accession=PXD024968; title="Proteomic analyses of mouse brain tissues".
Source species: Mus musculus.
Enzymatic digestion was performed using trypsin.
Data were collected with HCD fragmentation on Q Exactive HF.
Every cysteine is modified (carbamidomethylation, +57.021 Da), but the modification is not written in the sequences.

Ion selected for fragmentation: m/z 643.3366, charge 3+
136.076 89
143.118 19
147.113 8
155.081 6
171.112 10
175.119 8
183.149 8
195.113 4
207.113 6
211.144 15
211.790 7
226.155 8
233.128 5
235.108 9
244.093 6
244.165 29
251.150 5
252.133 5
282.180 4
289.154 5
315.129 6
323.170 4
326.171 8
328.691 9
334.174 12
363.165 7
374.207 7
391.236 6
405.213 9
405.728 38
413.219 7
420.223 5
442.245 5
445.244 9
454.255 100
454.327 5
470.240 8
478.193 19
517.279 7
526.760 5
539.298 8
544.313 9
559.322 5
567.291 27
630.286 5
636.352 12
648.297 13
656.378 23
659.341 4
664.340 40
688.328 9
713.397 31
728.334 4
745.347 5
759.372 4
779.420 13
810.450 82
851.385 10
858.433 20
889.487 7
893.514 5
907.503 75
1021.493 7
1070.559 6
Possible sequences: {"AVYAQDPLYPPGPPAFPK": 0.99}
Modified residues: none
Molecular formula: C94H134N20O24
Monoisotopic mass: 1926.9880 Da
Backbone bonds with an ion: 14 of 17
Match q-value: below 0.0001
From protein: Titin (Ttn, A2ASS6)
Position in protein: 21368-21385
Stretches of unproven order: A1-V2, Q5-D6, P14-A15
Assigned peaks:
136.076 immonium Y
143.118 a2
147.113 y1
155.081 internal PG
171.112 b2
183.149 internal PL-CO
195.113 internal PP
207.113 internal YA-CO
211.144 internal PL
226.155 y2-H2O
235.108 internal YA
244.093 internal QD
244.165 y2
252.133 internal PPG
315.129 internal AQD
323.170 internal GPPA
326.171 internal DPL
328.691 y6^2
334.174 b3
363.165 internal YAQ
374.207 y3-NH3
391.236 y3
405.213 b4
405.728 y8^2
413.219 internal PPAF
420.223 internal PGPPA
445.244 y4-NH3
454.255 y9^2
478.193 internal YAQD
517.279 internal PPGPPA
559.322 y5
567.291 internal PGPPAF
630.286 b6-H2O
648.297 b6
656.378 y6
713.397 y7
745.347 b7
810.450 y8
858.433 b8
907.503 y9
1021.493 b9
1070.559 y10